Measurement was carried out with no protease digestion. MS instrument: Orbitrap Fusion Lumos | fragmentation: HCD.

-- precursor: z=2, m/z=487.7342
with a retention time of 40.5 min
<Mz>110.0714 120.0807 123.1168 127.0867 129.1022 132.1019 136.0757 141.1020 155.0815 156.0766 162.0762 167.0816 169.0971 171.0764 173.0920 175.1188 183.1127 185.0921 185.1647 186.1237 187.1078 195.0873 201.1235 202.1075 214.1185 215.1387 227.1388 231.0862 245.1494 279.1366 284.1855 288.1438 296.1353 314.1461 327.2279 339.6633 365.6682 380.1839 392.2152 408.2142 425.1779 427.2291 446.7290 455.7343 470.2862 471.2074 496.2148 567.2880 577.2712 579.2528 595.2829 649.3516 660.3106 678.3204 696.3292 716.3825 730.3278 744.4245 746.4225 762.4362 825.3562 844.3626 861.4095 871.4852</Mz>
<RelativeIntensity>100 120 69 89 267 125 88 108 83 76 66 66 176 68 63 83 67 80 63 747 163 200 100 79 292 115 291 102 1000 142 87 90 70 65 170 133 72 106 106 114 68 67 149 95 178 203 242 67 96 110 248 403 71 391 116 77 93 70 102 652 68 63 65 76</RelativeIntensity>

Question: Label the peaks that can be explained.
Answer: 132.1019 (y(1)+), 279.1366 (y(2)+), 380.1839 (y(3)+), 195.0873 (b(2)+), 296.1353 (b(3)+), 425.1779 (b(4)+), 496.2148 (b(5)+), 595.2829 (b(6)+), 696.3292 (b(7)+), 215.1387 (y(2)-CH4SO+), 716.3825 (y(7)-CH4SO+), 577.2712 (b(6)-H2O+), 678.3204 (b(7)-H2O+), 339.6633 (b(7)-H2O++), 825.3562 (b(8)-H2O+), 567.2880 (a(6)+), 455.7343 (precursor-CH4SO++), 110.0714 (Imm-H)

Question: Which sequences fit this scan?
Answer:
1) GHTEAVTM[+15.9949]L [secure]